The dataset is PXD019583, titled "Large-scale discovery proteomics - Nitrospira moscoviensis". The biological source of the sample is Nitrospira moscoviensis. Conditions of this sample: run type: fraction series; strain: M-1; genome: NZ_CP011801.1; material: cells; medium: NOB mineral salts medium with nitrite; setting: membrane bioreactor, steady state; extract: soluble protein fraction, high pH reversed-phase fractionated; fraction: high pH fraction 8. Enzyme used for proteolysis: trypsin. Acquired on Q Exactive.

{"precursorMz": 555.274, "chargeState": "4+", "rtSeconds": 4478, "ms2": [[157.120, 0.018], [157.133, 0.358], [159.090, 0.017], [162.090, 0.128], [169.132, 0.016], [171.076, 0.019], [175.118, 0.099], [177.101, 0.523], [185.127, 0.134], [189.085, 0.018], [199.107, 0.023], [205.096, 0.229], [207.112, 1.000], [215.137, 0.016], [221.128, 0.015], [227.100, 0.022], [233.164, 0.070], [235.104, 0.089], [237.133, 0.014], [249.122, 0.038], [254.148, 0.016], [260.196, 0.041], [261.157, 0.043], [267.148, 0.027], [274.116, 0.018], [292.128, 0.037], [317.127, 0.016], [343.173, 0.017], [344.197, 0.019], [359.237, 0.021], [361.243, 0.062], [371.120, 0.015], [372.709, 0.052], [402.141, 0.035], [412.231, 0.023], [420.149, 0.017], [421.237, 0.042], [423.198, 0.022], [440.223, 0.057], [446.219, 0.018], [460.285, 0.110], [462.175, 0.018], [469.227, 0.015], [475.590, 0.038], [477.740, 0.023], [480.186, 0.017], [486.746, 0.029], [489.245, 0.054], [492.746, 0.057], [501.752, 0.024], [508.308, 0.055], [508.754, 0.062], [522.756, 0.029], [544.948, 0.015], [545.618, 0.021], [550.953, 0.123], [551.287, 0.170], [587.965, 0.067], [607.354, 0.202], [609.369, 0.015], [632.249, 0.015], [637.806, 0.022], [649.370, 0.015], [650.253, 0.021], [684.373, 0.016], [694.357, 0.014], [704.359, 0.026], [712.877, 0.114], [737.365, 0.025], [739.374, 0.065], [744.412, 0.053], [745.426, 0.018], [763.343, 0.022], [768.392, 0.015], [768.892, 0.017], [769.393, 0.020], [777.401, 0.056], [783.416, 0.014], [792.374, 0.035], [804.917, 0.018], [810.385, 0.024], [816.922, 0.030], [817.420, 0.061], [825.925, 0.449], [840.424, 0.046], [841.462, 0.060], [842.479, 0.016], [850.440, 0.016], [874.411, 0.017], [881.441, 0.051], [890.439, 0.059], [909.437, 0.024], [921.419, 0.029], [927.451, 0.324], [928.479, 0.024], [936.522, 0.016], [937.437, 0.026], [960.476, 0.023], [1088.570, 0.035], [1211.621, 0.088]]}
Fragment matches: 175.12 [y1], 359.24 [y3], 460.29 [y4], 607.35 [y5], 744.41 [y6], 372.71 [y6^2], 841.46 [y7], 421.24 [y7^2], 1211.62 [y10], 684.37 [y11^2], 712.88 [y12^2], 475.59 [y12^3], 777.40 [y13^2], 825.93 [y14^2], 550.95 [y14^3], 890.44 [y15^2], 235.10 [b2], 292.13 [b3], 412.23 [y7-H2O^2], 704.36 [y12-NH3^2], 768.39 [y13-H2O^2], 768.89 [y13-NH3^2], 816.92 [y14-H2O^2], 817.42 [y14-NH3^2], 881.44 [y15-H2O^2], 274.12 [b3-H2O], 921.42 [b16-H2O^2], 207.11 [a2], 157.13 [internal LA-CO], 177.10 [internal FG-CO], 185.13 [internal LA], 199.11 [internal EP-CO], 205.10 [internal FG], 215.14 [internal TL], 221.13 [internal FT-CO], 227.10 [internal EP], 249.12 [internal FT], 343.17 [internal EGR], 440.22 [internal PEGR], 159.09 [imm(W)], 551.29 [y14^3 13C], 769.39 [y13-NH3^2 13C]
Matches:
- SFGFEPEGRPWSPHFTLAR | 99%
PTMs: none
Formula: C104H144N28O27
Calculated monoisotopic mass: 2217.0756 Da
Backbone bonds with an ion: 14 of 18
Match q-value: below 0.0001
Protein's organism: Nitrospira moscoviensis
Residues whose order the peaks leave open: S1-F2, P10-S12, L17-A18